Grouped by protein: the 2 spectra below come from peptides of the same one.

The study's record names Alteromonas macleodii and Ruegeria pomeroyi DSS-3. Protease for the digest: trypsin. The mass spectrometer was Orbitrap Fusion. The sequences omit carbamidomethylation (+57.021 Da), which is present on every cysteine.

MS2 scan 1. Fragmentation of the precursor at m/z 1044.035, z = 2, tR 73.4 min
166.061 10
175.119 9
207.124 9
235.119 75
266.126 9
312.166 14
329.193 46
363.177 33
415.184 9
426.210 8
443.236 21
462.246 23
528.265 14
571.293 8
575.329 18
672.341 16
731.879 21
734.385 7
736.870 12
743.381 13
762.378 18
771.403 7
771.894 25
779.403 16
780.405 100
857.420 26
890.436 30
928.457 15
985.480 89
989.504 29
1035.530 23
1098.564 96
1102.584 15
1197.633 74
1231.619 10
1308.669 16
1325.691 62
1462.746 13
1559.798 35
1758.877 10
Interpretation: LGIEDPHQVLGANATQNPGR - confident, 99%
Peak identities: 175.119 y1; 207.124 internal PH-CO; 235.119 internal PH; 266.126 internal HQ; 312.166 y3-NH3; 329.193 y3; 363.177 internal PHQ; 415.184 internal GIED; 426.210 y4-NH3; 443.236 y4; 462.246 internal PHQV; 528.265 b5; 571.293 y5; 575.329 internal PHQVL; 672.341 y6; 731.879 y14++; 734.385 a7; 743.381 y7; 762.378 b7; 771.403 y15-H2O++; 771.894 y15-NH3++; 780.405 y15++; 857.420 y8; 890.436 b8; 928.457 y9; 985.480 y10; 989.504 b9; 1035.530 precursor-NH3++; 1098.564 y11; 1102.584 b10; 1197.633 y12; 1308.669 y13-NH3; 1325.691 y13; 1462.746 y14; 1559.798 y15; 1758.877 b17

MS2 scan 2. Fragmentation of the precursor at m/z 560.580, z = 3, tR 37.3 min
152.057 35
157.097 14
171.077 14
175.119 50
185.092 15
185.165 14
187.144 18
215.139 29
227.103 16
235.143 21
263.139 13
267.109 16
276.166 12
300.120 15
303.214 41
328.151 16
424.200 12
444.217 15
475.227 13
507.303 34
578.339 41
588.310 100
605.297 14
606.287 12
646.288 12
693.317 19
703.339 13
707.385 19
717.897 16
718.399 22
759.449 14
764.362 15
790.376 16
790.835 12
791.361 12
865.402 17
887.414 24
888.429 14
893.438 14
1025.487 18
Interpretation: VCEHEGCTEAGKFR - confident, 99%
Peak identities: 175.119 y1; 507.303 y4; 578.339 y5; 646.288 y11++; 707.385 y6; 790.835 y13++; 1025.487 y9

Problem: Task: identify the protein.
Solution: DnaJ domain protein (SPO2850, Q5LPJ8, Ruegeria pomeroyi).

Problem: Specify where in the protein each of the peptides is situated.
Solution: VCEHEGCTEAGKFR (37-50), LGIEDPHQVLGANATQNPGR (115-134).

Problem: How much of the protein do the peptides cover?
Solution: Residues covered: 34; residues in the protein: 206; coverage: 17%.